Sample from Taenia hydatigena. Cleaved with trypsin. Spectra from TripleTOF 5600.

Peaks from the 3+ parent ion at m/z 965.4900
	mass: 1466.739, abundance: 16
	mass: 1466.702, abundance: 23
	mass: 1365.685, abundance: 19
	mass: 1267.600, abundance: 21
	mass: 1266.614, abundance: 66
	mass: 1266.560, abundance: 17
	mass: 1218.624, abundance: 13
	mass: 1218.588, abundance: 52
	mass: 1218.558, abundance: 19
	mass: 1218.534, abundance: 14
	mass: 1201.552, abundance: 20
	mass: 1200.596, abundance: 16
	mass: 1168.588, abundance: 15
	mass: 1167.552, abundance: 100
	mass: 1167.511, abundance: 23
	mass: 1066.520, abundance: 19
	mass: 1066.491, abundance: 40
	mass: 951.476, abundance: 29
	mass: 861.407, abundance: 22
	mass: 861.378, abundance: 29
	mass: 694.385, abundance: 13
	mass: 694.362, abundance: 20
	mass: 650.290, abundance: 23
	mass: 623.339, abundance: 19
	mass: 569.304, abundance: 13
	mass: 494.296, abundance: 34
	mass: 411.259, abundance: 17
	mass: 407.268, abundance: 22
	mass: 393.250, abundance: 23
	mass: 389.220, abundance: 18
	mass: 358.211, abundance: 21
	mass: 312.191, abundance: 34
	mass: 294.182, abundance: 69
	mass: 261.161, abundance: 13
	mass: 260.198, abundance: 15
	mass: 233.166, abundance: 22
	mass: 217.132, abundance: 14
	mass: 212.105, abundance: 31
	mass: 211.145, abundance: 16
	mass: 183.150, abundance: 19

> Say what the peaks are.
int(LP-CO) = 183.150, int(LP) = 211.145, a2 = 233.166, y2 = 260.198, b2 = 261.161, int(PIT-H2O) = 294.182, int(PIT) = 312.191, int(PFL) = 358.211, b3 = 389.220, y3 = 407.268, int(PITV) = 411.259, y4 = 494.296, int(PNPFL) = 569.304, y5 = 623.339, b5 = 650.290, y6 = 694.385, b7 = 861.378, y8 = 951.476, y9 = 1066.491, y10 = 1167.552, b10-H2O = 1200.596, b10-NH3 = 1201.552, b10 = 1218.588, y11 = 1266.614, y12 = 1365.685, y13 = 1466.739

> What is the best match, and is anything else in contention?
1) FLQTC(+57.02)PNPFLPITVVTDEQAESFLK, probability 99%

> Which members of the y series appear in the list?
y2, y3, y4, y5, y6, y8, y9, y10, y11, y12 and y13.

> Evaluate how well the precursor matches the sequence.
Error -3.1 ppm vs. calculated m/z 965.4930.

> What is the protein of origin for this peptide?
Severin (TcWFU_005305, A0ABR4QSQ2, Taenia crassiceps), residues 337 to 361.

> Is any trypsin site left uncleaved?
No.